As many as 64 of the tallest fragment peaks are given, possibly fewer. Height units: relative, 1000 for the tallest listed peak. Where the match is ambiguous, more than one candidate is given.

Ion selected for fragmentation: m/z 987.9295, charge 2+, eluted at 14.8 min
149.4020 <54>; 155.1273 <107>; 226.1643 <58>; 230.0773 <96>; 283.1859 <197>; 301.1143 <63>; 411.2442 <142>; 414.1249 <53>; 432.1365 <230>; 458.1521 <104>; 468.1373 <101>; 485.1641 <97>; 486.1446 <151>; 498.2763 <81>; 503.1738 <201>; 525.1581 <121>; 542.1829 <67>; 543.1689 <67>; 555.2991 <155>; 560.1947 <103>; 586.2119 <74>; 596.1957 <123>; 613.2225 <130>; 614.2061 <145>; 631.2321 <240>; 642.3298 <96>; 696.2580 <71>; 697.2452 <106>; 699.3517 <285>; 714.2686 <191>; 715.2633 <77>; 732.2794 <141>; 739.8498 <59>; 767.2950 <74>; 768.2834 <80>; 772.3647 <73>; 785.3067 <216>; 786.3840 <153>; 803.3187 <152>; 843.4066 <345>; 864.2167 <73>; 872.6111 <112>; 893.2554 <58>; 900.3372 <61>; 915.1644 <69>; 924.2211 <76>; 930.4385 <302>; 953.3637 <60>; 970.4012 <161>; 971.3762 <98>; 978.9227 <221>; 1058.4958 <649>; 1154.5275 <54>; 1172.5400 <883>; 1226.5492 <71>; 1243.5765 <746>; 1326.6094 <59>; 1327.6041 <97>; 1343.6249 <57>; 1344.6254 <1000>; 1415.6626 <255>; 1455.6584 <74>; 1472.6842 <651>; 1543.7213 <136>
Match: SDNDAGATANAGSGSGSGSGAGAK(+8.01) [0.99]
Mods: a heavy SILAC label on K24
Mass error: +2.1 ppm
Bond coverage: 18 of 23
Matched peaks:
149.4020 <54> "?"; 155.1273 <107> "y1"; 226.1643 <58> "y2"; 230.0773 <96> "internal-DN"; 283.1859 <197> "y3"; 301.1143 <63> "internal-NDA"; 411.2442 <142> "y5"; 414.1249 <53> "b4-H2O"; 432.1365 <230> "b4"; 458.1521 <104> "?"; 468.1373 <101> "?"; 485.1641 <97> "b5-H2O"; 486.1446 <151> "b5-NH3"; 498.2763 <81> "y6"; 503.1738 <201> "b5"; 525.1581 <121> "?"; 542.1829 <67> "b6-H2O"; 543.1689 <67> "b6-NH3"; 555.2991 <155> "y7"; 560.1947 <103> "b6"; 586.2119 <74> "?"; 596.1957 <123> "?"; 613.2225 <130> "b7-H2O"; 614.2061 <145> "b7-NH3"; 631.2321 <240> "b7"; 642.3298 <96> "y8"; 696.2580 <71> "?"; 697.2452 <106> "?"; 699.3517 <285> "y9"; 714.2686 <191> "b8-H2O"; 715.2633 <77> "?"; 732.2794 <141> "b8"; 739.8498 <59> "?"; 767.2950 <74> "?"; 768.2834 <80> "?"; 772.3647 <73> "y20 2+"; 785.3067 <216> "b9-H2O"; 786.3840 <153> "y10"; 803.3187 <152> "b9"; 843.4066 <345> "y11"; 864.2167 <73> "?"; 872.6111 <112> "?"; 893.2554 <58> "?"; 900.3372 <61> "b10-NH3"; 915.1644 <69> "?"; 924.2211 <76> "?"; 930.4385 <302> "y12"; 953.3637 <60> "?"; 970.4012 <161> "?"; 971.3762 <98> "b11-NH3"; 978.9227 <221> "precursor-H2O 2+"; 1058.4958 <649> "y14"; 1154.5275 <54> "y15-H2O"; 1172.5400 <883> "y15"; 1226.5492 <71> "y16-NH3"; 1243.5765 <746> "y16"; 1326.6094 <59> "y17-H2O"; 1327.6041 <97> "y17-NH3"; 1343.6249 <57> "?"; 1344.6254 <1000> "y17"; 1415.6626 <255> "y18"; 1455.6584 <74> "y19-NH3"; 1472.6842 <651> "y19"; 1543.7213 <136> "y20"

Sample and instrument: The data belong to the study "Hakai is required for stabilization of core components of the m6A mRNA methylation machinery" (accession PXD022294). Source organism: Drosophila melanogaster. Sample conditions: strain: S2R+; material: cells; silac mix: Hakai knockdown (heavy) vs lacZ control knockdown (light), forward. Peptides were generated by digestion with trypsin. Instrument and fragmentation method: Q Exactive Plus, HCD.